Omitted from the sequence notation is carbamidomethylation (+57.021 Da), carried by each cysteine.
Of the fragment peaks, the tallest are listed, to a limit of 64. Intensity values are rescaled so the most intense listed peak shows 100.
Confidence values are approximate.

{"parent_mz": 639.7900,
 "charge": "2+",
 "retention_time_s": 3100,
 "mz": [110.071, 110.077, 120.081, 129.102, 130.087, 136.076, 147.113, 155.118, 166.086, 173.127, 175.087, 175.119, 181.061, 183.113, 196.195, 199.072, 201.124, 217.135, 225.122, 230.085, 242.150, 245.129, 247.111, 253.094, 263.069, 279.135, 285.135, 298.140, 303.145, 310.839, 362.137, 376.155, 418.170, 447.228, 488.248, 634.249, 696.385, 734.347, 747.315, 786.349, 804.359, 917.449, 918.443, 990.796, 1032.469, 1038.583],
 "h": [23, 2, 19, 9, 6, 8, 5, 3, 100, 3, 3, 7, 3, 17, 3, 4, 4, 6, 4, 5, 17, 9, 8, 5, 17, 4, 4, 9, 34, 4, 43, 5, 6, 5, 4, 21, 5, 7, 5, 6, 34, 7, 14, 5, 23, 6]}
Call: VM(ox)DLGLSEDHF
Probability correct: 99%
Modified residues: oxidation on M2
Formula: C55H83N13O20S
Mass error: +4.4 ppm
Matched intensity: 72%
Protein: Differentially expressed in FDCP 8 homolog (DEF8, Q6ZN54)
Taxon: Homo sapiens
Precursor neutral mass: 1277.565 Da
Stretches of unproven order: V1-M2, G5-L6, S7-E8
Fragment ions: y(1) 166.086 | y(2) 303.145 | y(3) 418.170 | y(5) 634.249 | y(7) 804.359 | y(8) 917.449 | y(9) 1032.469 | b(2) 247.111 | b(3) 362.137 | y(2)-18 285.135 | y(7)-18 786.349 | b(2)-64 183.113 | b(3)-64 298.140 | internal-LS-28 173.127 | internal-LS 201.124 | internal-DH 253.094 | internal-M(ox)D 263.069 | internal-M(ox)DL 376.155 | H immonium 110.071 | F immonium 120.081

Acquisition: The sample originates from Homo sapiens. Fragmentation type: HCD.